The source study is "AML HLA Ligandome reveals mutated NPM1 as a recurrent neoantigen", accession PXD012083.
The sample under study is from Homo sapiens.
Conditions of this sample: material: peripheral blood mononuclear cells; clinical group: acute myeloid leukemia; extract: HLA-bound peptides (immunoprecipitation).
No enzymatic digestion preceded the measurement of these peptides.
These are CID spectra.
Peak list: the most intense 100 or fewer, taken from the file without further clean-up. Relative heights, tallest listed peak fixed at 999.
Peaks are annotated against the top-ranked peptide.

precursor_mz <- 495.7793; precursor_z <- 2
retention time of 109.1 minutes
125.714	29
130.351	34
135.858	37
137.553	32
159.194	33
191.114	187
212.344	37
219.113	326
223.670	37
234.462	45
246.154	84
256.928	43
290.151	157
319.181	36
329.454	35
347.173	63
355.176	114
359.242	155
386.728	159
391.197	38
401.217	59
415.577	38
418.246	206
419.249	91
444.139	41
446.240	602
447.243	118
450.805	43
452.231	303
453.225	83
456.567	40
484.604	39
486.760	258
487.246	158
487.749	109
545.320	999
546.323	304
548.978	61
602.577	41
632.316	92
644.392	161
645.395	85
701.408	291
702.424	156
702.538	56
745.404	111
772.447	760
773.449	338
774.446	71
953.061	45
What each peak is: 545.320 -> y4, 772.447 -> y7, 446.240 -> b5, 773.449 -> y7 M+1, 219.113 -> b2, 546.323 -> y4 M+1, 701.408 -> y6, 418.246 -> a5, 644.392 -> y5, 386.728 -> y7++, 290.151 -> b3, 359.242 -> y3, 447.243 -> b5 M+1, 745.404 -> b7, 632.316 -> b6, 419.249 -> a5 M+1, 645.395 -> y5 M+1, 246.154 -> y2, 774.446 -> y7 M+2, 347.173 -> b4
Suggested sequence: FAAGVWLAR (firm, 99%)
PTMs: none
Calculated mass: 989.5447 Da
Error: -0.6 ppm
Share of listed intensity explained: 70%
Protein's organism: Homo sapiens
Residues whose order the peaks leave open: F1-A2, A8-R9